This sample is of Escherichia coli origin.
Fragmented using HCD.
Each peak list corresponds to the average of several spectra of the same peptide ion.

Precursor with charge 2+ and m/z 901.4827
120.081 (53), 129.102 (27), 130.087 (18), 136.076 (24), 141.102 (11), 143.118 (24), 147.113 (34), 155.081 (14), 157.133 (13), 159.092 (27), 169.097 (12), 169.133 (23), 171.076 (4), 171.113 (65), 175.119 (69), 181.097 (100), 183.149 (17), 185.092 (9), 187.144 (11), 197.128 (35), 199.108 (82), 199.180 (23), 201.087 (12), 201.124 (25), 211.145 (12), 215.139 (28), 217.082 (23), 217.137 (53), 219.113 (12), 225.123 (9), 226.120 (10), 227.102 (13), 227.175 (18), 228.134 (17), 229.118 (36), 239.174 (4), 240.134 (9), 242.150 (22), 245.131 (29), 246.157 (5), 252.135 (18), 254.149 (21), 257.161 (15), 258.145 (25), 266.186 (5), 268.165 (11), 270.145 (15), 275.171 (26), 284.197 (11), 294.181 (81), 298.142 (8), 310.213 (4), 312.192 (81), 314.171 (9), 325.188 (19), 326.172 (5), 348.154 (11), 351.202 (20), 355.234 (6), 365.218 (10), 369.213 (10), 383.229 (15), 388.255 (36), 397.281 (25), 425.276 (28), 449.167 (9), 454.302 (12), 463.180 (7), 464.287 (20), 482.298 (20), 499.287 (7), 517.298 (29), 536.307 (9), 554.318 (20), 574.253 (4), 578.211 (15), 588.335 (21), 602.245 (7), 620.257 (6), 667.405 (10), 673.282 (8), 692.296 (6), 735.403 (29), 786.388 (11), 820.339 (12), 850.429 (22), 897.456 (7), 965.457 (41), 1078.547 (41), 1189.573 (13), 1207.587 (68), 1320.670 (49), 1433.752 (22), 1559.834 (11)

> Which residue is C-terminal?
K, that is, lysine.

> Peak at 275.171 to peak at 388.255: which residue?
gap=113.084; residue=leucine or isoleucine (L/I); residue mass=113.084

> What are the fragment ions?
147.11 is y1, 275.17 is y2, 388.26 is y3, 517.30 is y4, 588.34 is y5, 735.40 is y6, 850.43 is y7, 965.46 is y8, 1078.55 is y9, 1207.59 is y10, 1320.67 is y11, 1433.75 is y12, 171.11 is b2, 268.17 is b3, 369.21 is b4, 482.30 is b5, 129.10 is y1-H2O, 130.09 is y1-NH3, 257.16 is y2-H2O, 258.15 is y2-NH3, 499.29 is y4-H2O, 1189.57 is y10-H2O, 351.20 is b4-H2O, 464.29 is b5-H2O, 143.12 is a2, 454.30 is a5, 252.14 is internal APT-H2O, 270.15 is internal APT, 294.18 is internal PTL-H2O, 312.19 is internal PTL, 314.17 is internal AEL, 348.15 is internal FAE, 383.23 is internal APTL, 425.28 is internal PTLI, 449.17 is internal DDFA, 463.18 is internal DFAE, 554.32 is internal PTLIE, 667.41 is internal PTLIEL, 120.08 is F immonium

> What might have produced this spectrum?
VAPTLIELDDFAELQK
Certainty: secure

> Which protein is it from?
Bifunctional protein PutA (putA, P09546), residues 1002 to 1017.

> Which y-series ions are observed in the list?
y1, y2, y3, y4, y5, y6, y7, y8, y9, y10, y11 and y12.

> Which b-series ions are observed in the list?
b2, b3, b4 and b5.